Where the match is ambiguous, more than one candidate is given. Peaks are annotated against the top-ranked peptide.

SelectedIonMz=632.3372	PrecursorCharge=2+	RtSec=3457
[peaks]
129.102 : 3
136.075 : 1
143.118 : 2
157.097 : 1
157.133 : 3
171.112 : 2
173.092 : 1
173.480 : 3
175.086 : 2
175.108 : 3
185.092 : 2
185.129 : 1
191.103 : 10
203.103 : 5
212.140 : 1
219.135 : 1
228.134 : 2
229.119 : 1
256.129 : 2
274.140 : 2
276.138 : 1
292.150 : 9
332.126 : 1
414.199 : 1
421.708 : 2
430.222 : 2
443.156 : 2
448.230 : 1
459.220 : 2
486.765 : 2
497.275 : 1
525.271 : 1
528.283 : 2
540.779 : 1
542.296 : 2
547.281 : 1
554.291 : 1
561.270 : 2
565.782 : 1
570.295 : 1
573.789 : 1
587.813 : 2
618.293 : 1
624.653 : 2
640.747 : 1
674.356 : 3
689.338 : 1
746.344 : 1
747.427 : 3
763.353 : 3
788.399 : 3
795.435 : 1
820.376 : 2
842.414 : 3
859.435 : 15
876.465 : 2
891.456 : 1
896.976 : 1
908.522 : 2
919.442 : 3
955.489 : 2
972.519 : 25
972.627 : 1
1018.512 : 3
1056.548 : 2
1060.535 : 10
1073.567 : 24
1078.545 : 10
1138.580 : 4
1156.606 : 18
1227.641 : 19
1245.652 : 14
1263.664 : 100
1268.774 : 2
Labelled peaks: 191.103 y2 | 292.150 y3 | 547.281 y10²⁺ | 171.112 b2 | 561.270 b5 | 674.356 b6 | 788.399 b7 | 859.435 b8 | 430.222 b8²⁺ | 972.519 b9 | 486.765 b9²⁺ | 1073.567 b10 | 587.813 b11²⁺ | 173.092 y2-H2O | 274.140 y3-H2O | 497.275 b5-CH4SO | 795.435 b8-CH4SO | 842.414 b8-NH3 | 421.708 b8-NH3²⁺ | 908.522 b9-CH4SO | 955.489 b9-NH3 | 1056.548 b10-NH3 | 528.283 b10-H2O²⁺ | 1156.606 b11-H2O | 143.118 a2 | 1263.664 precursor | 414.199 int. DLNA
Proposed peptide: GLM(ox)KDLNAITTA
Posterior probability: 0.99
PTMs: oxidation on M3
Monoisotopic mass: 1262.6540 Da
Intensity explained: 65%
Backbone bonds with an ion: 8 of 11
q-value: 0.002
Organism: Homo sapiens
Neutral mass: 1262.660 Da

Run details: Material from Homo sapiens was analysed. Recorded for this sample: run type: fraction series; strain: SK-N-MC expressing HLA-A*02:01; material: cells; health: Ewing sarcoma; treatment: untreated; extract: HLA class I peptides (bb7.2 immunoprecipitation); fraction: 6. Undigested sample; no protease applied. The instrument used was Orbitrap Fusion.